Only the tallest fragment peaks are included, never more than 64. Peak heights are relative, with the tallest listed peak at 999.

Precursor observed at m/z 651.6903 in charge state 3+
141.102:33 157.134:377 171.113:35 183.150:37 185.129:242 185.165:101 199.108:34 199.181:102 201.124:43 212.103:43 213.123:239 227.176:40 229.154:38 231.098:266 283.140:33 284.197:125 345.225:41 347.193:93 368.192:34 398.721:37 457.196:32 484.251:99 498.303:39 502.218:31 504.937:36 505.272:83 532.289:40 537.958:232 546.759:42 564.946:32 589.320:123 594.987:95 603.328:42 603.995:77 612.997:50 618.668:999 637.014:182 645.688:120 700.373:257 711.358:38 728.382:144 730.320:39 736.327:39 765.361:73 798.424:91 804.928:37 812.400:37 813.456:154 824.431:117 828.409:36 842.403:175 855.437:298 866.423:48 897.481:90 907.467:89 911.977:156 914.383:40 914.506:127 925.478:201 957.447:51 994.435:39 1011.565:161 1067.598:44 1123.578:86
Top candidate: ILDRYYTPTISRERAV
Assignment confidence: probable
Other possibilities: none
Mods: none; Formula: C87H141N25O26; Precursor error: +0.6 ppm; Protein's organism: Mus musculus; Neutral mass: 1952.049 Da
Identified fragments:
- y2-H2O, 171.113
- a2, 199.181
- b2, 227.176
- y3, 345.225
- b4, 498.303
- y13+++, 537.958
- p-H2O+++, 645.688
- y6-NH3, 700.373
- y12++, 728.382
- b13++, 804.928
- y7-NH3, 813.456
- b6, 824.431
- y14-NH3++, 855.437
- a7, 897.481
- b7-H2O, 907.467
- y15-NH3++, 911.977
- y8-NH3, 914.506
- b7, 925.478
- y9-NH3, 1011.565
- b9, 1123.578

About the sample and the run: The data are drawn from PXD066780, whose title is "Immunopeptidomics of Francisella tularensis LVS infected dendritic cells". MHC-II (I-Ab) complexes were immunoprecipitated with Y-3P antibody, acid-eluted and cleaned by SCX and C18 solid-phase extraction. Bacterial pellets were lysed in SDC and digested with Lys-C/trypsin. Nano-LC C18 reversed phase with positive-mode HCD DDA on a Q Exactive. No digest: the peptides were measured without adding a protease. Spectra were acquired on Q Exactive.